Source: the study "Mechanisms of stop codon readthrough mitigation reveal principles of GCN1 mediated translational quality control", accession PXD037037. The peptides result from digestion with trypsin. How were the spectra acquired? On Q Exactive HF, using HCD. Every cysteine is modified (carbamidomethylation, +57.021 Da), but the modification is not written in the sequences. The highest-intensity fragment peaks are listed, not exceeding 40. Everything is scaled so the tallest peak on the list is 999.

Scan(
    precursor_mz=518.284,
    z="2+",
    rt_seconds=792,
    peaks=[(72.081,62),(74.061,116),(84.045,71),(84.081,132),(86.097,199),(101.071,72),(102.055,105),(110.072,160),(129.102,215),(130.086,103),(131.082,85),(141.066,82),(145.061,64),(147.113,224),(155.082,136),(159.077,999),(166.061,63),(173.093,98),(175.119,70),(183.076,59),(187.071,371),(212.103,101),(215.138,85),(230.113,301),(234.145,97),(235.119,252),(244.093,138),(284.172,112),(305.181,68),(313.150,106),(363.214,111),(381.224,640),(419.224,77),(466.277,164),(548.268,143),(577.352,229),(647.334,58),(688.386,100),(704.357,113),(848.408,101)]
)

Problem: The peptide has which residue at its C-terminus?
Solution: Lysine (K).

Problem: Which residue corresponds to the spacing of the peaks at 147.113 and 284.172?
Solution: They sit 137.059 apart, and that matches histidine (H) (residue mass 137.059).

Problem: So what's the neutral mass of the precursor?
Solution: Neutral mass = 2 × (m/z − 1.00728) = 1034.553 Da.

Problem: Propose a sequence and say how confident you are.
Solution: TGATQPVPHK
How sure: near certain

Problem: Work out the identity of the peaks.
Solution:
72.081 → immonium V
74.061 → a1
84.045 → immonium Q-NH3
84.081 → immonium K-NH3
101.071 → immonium Q
110.072 → immonium H
129.102 → y1-H2O
130.086 → y1-NH3
131.082 → a2
141.066 → b2-H2O
147.113 → y1
155.082 → internal AT-H2O
159.077 → b2
173.093 → internal AT
212.103 → b3-H2O
230.113 → b3
235.119 → internal PH
284.172 → y2
313.150 → b4-H2O
363.214 → y3-H2O
381.224 → y3

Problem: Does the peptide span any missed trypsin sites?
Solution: Count: 0.

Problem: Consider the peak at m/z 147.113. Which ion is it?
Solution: The signal at m/z 147.113 is annotated y1: the last residue (K), charge 1+.

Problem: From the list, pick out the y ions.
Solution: y1, y2 and y3.